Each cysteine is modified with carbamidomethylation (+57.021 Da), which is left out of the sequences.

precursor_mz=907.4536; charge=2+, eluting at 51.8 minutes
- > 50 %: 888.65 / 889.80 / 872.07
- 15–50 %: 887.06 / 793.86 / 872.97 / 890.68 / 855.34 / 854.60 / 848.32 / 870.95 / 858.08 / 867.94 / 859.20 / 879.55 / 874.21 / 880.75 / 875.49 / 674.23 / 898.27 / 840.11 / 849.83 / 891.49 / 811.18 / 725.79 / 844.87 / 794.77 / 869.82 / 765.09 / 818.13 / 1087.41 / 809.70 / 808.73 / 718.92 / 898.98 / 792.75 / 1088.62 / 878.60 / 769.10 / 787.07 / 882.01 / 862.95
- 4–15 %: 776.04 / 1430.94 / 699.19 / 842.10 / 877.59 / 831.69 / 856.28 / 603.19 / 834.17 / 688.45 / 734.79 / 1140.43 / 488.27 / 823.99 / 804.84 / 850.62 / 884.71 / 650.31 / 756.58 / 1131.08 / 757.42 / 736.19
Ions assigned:
| m/z | ion |
|---|---|
| 488.27 | y5 |
| 603.19 | y6 |
| 674.23 | y7 |
| 793.86 | y16++ |
| 1087.41 | y11 |
| 1140.43 | b11 |
Proposed sequence: LNGVNTQGENIADNGGIK [0.90]
Elemental formula: C74H124N24O29; Theoretical neutral mass: 1812.8966 Da; Precursor mass error: -2.2 ppm; Intensity explained: 8%; Bond coverage: 5 of 17; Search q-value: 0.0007; Precursor neutral mass: 1812.893 Da; Residues whose order the peaks leave open: L1-N2, G3-Q7, G8-I11, N14-K18

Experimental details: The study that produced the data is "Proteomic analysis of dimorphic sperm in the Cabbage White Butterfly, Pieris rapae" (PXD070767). This sample is of Pieris rapae rapae origin. Conditions of this sample: health: wild-caught adult male. The peptides result from digestion with trypsin. Acquisition details: instrument Orbitrap Fusion Lumos, fragmentation CID. Fragment m/z values are accurate only to about 0.5.